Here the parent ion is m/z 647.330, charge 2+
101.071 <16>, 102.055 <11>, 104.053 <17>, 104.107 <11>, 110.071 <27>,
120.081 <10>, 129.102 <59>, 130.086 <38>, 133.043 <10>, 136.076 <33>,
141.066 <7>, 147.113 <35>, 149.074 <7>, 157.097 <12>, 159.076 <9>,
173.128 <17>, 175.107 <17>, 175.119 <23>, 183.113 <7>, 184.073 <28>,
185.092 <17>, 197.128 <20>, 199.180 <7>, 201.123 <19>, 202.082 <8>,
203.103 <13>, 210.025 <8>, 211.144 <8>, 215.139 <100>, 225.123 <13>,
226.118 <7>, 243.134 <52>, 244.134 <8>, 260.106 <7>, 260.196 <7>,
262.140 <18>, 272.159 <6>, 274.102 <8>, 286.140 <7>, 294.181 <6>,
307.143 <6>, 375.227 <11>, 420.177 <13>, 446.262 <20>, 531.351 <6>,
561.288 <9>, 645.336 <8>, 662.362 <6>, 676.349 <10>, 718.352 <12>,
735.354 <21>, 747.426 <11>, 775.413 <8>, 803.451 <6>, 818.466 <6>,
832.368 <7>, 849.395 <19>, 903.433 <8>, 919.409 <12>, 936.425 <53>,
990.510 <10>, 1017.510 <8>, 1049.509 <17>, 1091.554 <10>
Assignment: TTTGDASESALLK
Probability correct: 0.99
Competing matches: none
Elemental formula: C53H92N14O23; Intensity explained: 24%; Cleavages seen: 7 of 12; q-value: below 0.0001; Precursor neutral mass: 1292.645 Da; Stretches of unproven order: G4-D5, S7-E8, S9-L11
Assigned peaks:
- immonium E, 102.055
- y1-H2O, 129.102
- y1-NH3, 130.086
- y1, 147.113
- a2, 175.107
- b2-H2O, 185.092
- b2, 203.103
- y2, 260.196
- b3-H2O, 286.140
- y5, 531.351
- y7, 747.426
- y8, 818.466
- y10, 990.510
- y11, 1091.554

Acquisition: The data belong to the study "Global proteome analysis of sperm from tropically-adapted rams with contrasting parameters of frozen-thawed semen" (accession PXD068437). Sample: Ovis aries. The digestion used trypsin. Measurements were performed with Q Exactive Plus as the instrument.